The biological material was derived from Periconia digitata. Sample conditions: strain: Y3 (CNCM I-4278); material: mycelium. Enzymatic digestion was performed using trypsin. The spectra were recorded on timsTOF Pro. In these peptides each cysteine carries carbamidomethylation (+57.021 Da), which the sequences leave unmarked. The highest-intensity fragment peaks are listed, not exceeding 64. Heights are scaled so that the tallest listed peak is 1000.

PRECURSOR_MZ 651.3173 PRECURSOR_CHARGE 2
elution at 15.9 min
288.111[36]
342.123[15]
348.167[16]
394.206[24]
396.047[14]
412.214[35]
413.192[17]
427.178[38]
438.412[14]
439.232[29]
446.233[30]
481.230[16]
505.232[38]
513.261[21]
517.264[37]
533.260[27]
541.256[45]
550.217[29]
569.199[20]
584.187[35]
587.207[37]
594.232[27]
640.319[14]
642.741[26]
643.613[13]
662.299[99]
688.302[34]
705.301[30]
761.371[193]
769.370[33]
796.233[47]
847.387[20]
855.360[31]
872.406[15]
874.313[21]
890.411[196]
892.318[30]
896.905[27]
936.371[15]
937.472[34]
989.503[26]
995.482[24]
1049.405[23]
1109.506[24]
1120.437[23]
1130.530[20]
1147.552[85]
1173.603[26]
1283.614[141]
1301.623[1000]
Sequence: GPGTVEVESVGDR 0.99
Precursor mass error: -4.5 ppm
Share of listed intensity explained: 67%
Bond coverage: 7 of 12
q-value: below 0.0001
Source protein: Pirin N-terminal domain-containing protein (PDIGIT_LOCUS4318, A0A9W4XGY7)
Protein positions: 300-312
Taxon: Periconia digitata
Precursor neutral mass: 1300.620 Da
Order taken from the database: G1-P2, G3-T4, V10-R13
Assigned peaks: 394.206: b5-H2O; 412.214: b5; 446.233: y4; 513.261: a6; 533.260: y5; 541.256: b6; 640.319: b7; 662.299: y6; 761.371: y7; 769.370: b8; 872.406: y8-H2O; 890.411: y8; 937.472: b10-H2O; 989.503: y9; 1109.506: b12-H2O; 1130.530: y11-NH3; 1147.552: y11; 1301.623: p